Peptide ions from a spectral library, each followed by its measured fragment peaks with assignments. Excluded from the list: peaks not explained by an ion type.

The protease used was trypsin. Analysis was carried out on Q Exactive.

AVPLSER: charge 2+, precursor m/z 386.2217
143.118 77 a2
158.093 3 y1-NH3
171.113 18 b2
175.119 40 y1
183.149 56 int(PL-CO)
211.144 14 int(PL)
217.082 4 int(SE)
292.163 4 y5-H2O^2
301.169 81 y5^2
304.164 2 y2
374.168 5 y3-NH3
391.194 94 y3
486.268 3 y4-H2O
504.278 99 y4
583.320 3 y5-H2O
584.307 4 y5-NH3
601.330 100 y5
Assignment confidence: 0.99

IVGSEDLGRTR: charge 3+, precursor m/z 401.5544
127.050 2 int(GS-H2O)
143.118 3 int(LG-CO)
145.061 7 int(GS)
171.113 3 int(LG)
175.119 24 y1
185.165 43 a2
213.160 6 b2
217.081 2 int(SE)
245.078 2 int(ED)
276.165 3 y2
301.690 64 y5^2
359.203 10 y6^2
389.131 2 int(GSED)
423.725 2 y7^2
467.241 8 y8^2
472.264 18 y4-NH3
486.745 13 y9-H2O^2
495.752 100 y9^2
545.286 38 y10^2
585.347 9 y5-NH3
700.372 9 y6-NH3
829.422 3 y7-NH3
Assignment confidence: 0.99

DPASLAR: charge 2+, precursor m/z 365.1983
158.092 6 y1-NH3
175.119 25 y1
185.092 36 a2
213.087 9 b2
229.129 8 y2-NH3
246.156 10 y2
284.123 6 b3
307.684 20 y6^2
359.238 11 y3
446.272 77 y4
517.309 100 y5
Assignment confidence: 0.99